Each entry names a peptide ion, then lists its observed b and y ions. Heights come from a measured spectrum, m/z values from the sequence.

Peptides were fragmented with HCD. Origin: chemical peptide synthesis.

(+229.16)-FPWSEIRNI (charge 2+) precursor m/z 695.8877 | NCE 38
[
377.239;999 <b1>
1014.537;900 <y8>
876.445;456 <b5>
515.330;444 <y4>
402.246;185 <y3>
573.319;173 <b7(2+)>
747.403;160 <b4>
660.371;123 <b3>
917.484;123 <y7>
989.529;111 <b6>
731.405;99 <y6>
474.291;49 <b2>
630.340;49 <b8(2+)>
246.145;37 <y2>
644.373;37 <y5>
]

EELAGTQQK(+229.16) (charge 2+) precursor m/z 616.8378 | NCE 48
[
259.092;999 <b2>
376.276;959 <y1>
504.334;619 <y2>
632.393;210 <y3>
790.462;210 <y5>
861.499;110 <y6>
733.441;70 <y4>
372.177;60 <b3>
]

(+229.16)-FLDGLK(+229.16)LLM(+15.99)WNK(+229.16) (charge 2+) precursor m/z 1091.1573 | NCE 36
[
605.350;999 <b3>
1132.713;452 <b6>
490.323;431 <b2>
1358.881;389 <b8>
1245.797;379 <b7>
377.239;347 <b1>
376.276;315 <y1>
676.398;294 <y3>
788.986;294 <y9(2+)>
775.455;168 <b5>
679.944;147 <b8(2+)>
662.371;126 <b4>
1049.602;95 <y6>
1576.965;84 <y9>
623.402;74 <b7(2+)>
903.523;74 <b11(2+)>
823.433;63 <y4>
566.860;53 <b6(2+)>
846.500;53 <y10(2+)>
936.517;53 <y5>
753.462;42 <b9(2+)>
903.042;42 <y11(2+)>
703.933;32 <y7(2+)>
1406.859;32 <y7>
1505.917;32 <b9>
1691.996;32 <y10>
1805.076;21 <y11>
]

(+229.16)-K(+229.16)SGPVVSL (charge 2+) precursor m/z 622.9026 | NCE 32
[
513.839;999 <b6(2+)>
464.305;779 <b5(2+)>
557.355;470 <b7(2+)>
219.134;80 <y2>
414.771;40 <b4(2+)>
587.428;40 <b1>
927.603;40 <b5>
1026.671;30 <b6>
318.202;20 <y3>
731.482;20 <b3>
132.102;10 <y1>
674.460;10 <b2>
]

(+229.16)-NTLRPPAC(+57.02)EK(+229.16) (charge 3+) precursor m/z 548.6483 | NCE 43
[
445.261;999 <b2>
376.276;659 <y1>
736.386;490 <y4>
344.213;480 <b1>
665.349;480 <y3>
930.492;470 <y6>
833.439;460 <y5>
465.749;390 <y6(2+)>
558.345;390 <b3>
505.318;380 <y2>
417.223;190 <y5(2+)>
357.727;170 <b4(2+)>
253.163;140 <y2(2+)>
714.446;90 <b4>
650.866;70 <y9(2+)>
570.313;60 <b8(2+)>
634.835;60 <b9(2+)>
600.342;50 <y8(2+)>
543.800;40 <y7(2+)>
1086.593;40 <y7>
]

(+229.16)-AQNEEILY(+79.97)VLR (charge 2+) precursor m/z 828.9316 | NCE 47
[
175.119;999 <y1>
801.394;809 <b5>
301.207;579 <b1>
672.351;350 <b4>
429.266;330 <b2>
914.478;260 <b6>
543.309;230 <b3>
288.203;180 <y2>
387.271;110 <y3>
1027.562;90 <b7>
743.385;70 <y5>
856.469;70 <y6>
630.301;60 <y4>
985.512;20 <y7>
]

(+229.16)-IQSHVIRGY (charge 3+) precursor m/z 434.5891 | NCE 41
[
471.313;999 <b2>
343.254;859 <b1>
607.356;829 <y5>
508.288;609 <y4>
558.345;589 <b3>
395.204;150 <y3>
744.415;140 <y6>
348.206;120 <b4(2+)>
695.404;100 <b4>
831.447;100 <y7>
182.081;60 <y1>
959.506;60 <y8>
239.103;40 <y2>
454.282;40 <b6(2+)>
372.711;30 <y6(2+)>
397.740;20 <b5(2+)>
]

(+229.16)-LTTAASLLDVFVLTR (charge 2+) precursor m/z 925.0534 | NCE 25
[
734.456;999 <y6>
1115.651;809 <b9>
343.254;619 <b1>
1506.853;476 <y14>
616.387;333 <b4>
687.424;333 <b5>
1162.683;333 <y10>
1233.720;333 <y11>
444.302;285 <b2>
545.350;285 <b3>
1405.805;285 <y13>
962.567;238 <y8>
1304.757;238 <y12>
774.456;190 <b6>
887.540;190 <b7>
1000.624;190 <b8>
175.119;143 <y1>
849.483;143 <y7>
1214.719;143 <b10>
1460.856;143 <b12>
389.251;95 <y3>
635.388;95 <y5>
1361.788;95 <b11>
488.319;48 <y4>
]

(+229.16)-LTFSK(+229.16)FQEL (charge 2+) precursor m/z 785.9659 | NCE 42
[
343.254;999 <b1>
444.302;749 <b2>
591.370;450 <b3>
678.402;370 <b4>
591.868;320 <b6(2+)>
518.334;300 <b5(2+)>
720.419;250 <b8(2+)>
1228.677;250 <y8>
655.897;240 <b7(2+)>
980.561;240 <y6>
1127.630;200 <y7>
893.529;120 <y5>
132.102;50 <y1>
]

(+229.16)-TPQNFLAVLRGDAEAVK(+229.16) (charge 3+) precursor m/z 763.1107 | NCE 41
[
331.218;999 <b1>
376.276;749 <y1>
979.057;460 <y16(2+)>
746.461;300 <y5>
546.381;290 <y3>
670.372;290 <b4>
475.344;220 <y2>
918.509;220 <y7>
817.441;190 <b5>
930.525;170 <b6>
771.435;150 <b12(2+)>
1001.562;150 <b7>
556.329;140 <b3>
866.501;110 <y14(2+)>
735.946;100 <y12(2+)>
675.424;90 <y4>
679.404;70 <y11(2+)>
871.475;70 <b14(2+)>
685.411;60 <b10(2+)>
1100.630;60 <b8>
809.480;50 <y13(2+)>
956.528;50 <b16(2+)>
906.994;40 <b15(2+)>
537.809;30 <y8(2+)>
594.351;30 <y9(2+)>
861.488;30 <y6>
1187.695;20 <y9>
1357.800;20 <y11>
]

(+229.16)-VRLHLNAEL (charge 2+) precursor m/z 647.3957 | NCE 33
[
581.848;999 <b8(2+)>
481.809;450 <b6(2+)>
517.327;330 <b7(2+)>
424.787;140 <b5(2+)>
368.245;90 <b4(2+)>
735.483;60 <b4>
485.340;30 <b2>
598.424;30 <b3>
848.567;30 <b5>
329.239;20 <b1>
696.367;20 <y6>
962.610;20 <b6>
965.553;20 <y8>
1033.647;20 <b7>
132.102;10 <y1>
261.145;10 <y2>
332.182;10 <y3>
446.225;10 <y4>
809.452;10 <y7>
]

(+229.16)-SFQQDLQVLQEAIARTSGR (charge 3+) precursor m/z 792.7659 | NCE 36
[
835.415;999 <b5>
771.442;866 <y14(2+)>
1076.557;466 <b7>
948.499;400 <b6>
416.243;333 <y8(2+)>
592.329;266 <b3>
175.119;200 <y1>
317.202;200 <b1>
464.271;200 <b2>
1030.548;200 <y18(2+)>
1101.589;200 <b18(2+)>
1175.626;200 <b8>
420.220;133 <y4>
720.388;133 <b4>
828.955;133 <y15(2+)>
892.984;133 <y16(2+)>
957.014;133 <y17(2+)>
1088.581;133 <y10>
601.336;67 <y11(2+)>
714.900;67 <y13(2+)>
831.480;67 <y8>
1201.665;67 <y11>
1288.710;67 <b9>
]